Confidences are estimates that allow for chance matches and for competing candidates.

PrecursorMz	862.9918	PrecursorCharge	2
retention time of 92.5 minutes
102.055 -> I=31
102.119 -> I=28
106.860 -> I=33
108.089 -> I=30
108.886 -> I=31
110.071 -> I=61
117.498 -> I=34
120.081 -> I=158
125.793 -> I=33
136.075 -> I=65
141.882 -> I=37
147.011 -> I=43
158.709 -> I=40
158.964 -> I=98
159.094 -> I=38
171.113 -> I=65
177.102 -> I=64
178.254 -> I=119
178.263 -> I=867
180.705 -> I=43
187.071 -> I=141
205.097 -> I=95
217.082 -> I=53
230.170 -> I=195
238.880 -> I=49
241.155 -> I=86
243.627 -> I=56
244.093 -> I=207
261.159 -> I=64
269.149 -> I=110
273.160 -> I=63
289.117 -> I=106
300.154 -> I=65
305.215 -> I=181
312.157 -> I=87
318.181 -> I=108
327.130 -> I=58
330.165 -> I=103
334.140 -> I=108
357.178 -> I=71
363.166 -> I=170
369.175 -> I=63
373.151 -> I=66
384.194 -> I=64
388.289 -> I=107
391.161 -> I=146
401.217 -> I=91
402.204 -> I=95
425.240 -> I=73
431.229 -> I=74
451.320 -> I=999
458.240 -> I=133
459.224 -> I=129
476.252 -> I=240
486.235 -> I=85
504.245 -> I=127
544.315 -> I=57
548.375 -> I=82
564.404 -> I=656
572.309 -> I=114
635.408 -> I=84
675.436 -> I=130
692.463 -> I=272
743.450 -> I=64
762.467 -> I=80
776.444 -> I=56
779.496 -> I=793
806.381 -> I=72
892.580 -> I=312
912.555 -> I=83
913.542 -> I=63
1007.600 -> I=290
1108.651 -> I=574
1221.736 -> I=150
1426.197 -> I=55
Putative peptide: IGEGFLTDLSQLK[+304.2071]
Confidence: high, 99%
Not ruled out: none found
Mods: a TMTpro tag on K13; Molecular formula: C72[13C]7H130N16[15N]2O24; Calculated monoisotopic mass: 1723.9681 Da; Share of listed intensity explained: 61%; Cleavages seen: 11 of 12; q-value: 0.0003; Protein match: Glycogen phosphorylase, brain form (Pygb, Q8CI94); Species: Mus musculus; Measured neutral mass: 1723.969 Da; Stretches of unproven order: I1-G2
Fragment ions: 451.32 y1, 564.40 y2, 692.46 y3, 779.50 y4, 892.58 y5, 1007.60 y6, 1108.65 y7, 1221.74 y8, 171.11 b2, 300.15 b3, 357.18 b4, 504.25 b5, 675.44 y3-NH3, 762.47 y4-NH3, 486.24 b5-H2O, 476.25 a5, 177.10 internal GF-CO, 187.07 internal GE, 205.10 internal GF, 217.08 internal TD, 244.09 internal GEG, 261.16 internal FL, 312.16 internal LTD-H2O, 318.18 internal GFL, 330.17 internal LTD, 334.14 internal EGF, 391.16 internal GEGF, 102.06 E immonium, 120.08 F immonium, 305.22 cleaved tag

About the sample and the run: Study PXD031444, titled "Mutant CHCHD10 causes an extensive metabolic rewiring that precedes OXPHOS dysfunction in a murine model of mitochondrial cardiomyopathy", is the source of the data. Organism(s): Mus musculus. The sample: material: heart. Protease used: trypsin. Instrument: Orbitrap Fusion Lumos, HCD.